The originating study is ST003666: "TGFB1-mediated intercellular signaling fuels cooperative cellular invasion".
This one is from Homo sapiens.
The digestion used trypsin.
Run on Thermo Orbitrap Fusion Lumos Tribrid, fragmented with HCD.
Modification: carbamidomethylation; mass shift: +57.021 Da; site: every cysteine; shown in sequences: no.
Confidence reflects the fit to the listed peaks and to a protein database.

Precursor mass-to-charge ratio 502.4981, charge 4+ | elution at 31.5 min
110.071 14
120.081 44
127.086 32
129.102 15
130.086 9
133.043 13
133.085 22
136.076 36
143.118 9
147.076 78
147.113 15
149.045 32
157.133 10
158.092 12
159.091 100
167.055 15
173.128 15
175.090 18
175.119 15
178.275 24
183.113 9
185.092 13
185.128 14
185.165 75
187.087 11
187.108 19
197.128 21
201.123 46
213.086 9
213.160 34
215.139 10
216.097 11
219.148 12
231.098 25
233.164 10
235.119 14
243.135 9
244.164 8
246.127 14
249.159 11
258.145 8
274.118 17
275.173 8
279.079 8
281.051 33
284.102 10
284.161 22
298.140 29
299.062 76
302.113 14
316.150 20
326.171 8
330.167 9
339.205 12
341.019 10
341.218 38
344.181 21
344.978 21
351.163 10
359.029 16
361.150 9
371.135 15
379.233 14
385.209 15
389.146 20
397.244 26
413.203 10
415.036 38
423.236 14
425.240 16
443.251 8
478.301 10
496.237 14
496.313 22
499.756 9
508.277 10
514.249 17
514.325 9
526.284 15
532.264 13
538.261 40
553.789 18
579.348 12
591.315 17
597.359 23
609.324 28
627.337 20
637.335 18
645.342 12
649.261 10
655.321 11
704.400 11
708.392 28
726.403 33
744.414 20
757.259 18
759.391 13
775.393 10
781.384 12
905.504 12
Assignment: NACLAEELPHIHAFEQK
How sure: speculative
Assignments: 110.071 H immonium | 120.081 F immonium | 129.102 y1-18 | 130.086 y1-17 | 133.043 C(cam) immonium | 147.113 y1 | 158.092 a2 | 258.145 y2-17 | 275.173 y2 | 553.789 y9^2+ | 759.391 y6